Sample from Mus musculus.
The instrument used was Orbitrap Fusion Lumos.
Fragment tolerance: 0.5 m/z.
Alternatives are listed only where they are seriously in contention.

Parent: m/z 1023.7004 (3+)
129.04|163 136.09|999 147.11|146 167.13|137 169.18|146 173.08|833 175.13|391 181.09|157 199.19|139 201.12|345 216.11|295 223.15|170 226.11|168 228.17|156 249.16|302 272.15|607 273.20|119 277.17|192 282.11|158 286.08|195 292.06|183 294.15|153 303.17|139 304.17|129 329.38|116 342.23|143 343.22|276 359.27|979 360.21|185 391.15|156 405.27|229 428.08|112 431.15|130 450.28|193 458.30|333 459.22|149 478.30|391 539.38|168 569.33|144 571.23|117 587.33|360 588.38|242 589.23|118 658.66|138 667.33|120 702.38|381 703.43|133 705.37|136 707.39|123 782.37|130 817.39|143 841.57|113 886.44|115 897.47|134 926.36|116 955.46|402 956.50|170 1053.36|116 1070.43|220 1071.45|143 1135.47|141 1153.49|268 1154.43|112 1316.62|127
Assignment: none found
Neutral mass: 3068.079 Da